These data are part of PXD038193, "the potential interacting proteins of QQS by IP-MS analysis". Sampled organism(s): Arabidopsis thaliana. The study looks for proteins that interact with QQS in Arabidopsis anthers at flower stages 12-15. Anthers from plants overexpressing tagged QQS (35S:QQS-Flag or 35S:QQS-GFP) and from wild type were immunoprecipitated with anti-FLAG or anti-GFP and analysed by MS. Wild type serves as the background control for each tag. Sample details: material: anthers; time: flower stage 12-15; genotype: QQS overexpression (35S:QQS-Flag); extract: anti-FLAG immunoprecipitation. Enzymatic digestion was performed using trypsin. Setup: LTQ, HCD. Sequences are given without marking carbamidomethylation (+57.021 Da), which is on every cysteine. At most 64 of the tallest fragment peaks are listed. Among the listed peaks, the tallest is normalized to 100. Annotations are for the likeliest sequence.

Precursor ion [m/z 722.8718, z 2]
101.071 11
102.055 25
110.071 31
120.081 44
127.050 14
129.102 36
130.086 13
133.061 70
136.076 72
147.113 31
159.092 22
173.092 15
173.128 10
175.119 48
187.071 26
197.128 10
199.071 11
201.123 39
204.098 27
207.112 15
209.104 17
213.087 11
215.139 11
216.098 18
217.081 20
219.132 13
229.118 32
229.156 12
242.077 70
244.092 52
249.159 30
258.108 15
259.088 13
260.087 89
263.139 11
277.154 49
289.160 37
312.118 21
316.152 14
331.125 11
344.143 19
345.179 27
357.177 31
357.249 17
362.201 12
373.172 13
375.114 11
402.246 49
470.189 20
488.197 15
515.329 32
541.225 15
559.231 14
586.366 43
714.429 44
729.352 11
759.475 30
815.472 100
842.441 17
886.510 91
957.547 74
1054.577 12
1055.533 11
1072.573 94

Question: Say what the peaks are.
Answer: 175.119 (y1); 289.160 (y2); 402.246 (y3); 515.329 (y4); 586.366 (y5); 714.429 (y6); 815.472 (y7); 886.510 (y8); 957.547 (y9); 1072.573 (y10); 260.087 (b3); 373.172 (b4); 488.197 (b5); 559.231 (b6); 127.050 (b2-H2O); 242.077 (b3-H2O); 470.189 (b5-H2O); 541.225 (b6-H2O); 345.179 (a4); 173.092 (int(AT)); 187.071 (int(DA)); 201.123 (int(DL-CO)); 229.118 (int(DL)); 258.108 (int(DAA)); 316.152 (int(SDL)); 344.143 (int(DLD)); 101.071 (immonium Q)

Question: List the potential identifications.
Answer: GSDLDAATQALLNR, probability 0.99

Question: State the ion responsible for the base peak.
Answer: The signal at m/z 815.472 corresponds to y7, namely the last 7 residues (TQALLNR), charge 1+.

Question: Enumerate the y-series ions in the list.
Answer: y1, y2, y3, y4, y5, y6, y7, y8, y9 and y10.

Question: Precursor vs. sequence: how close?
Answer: Calculated m/z 722.8732 implies an error of -1.9 ppm.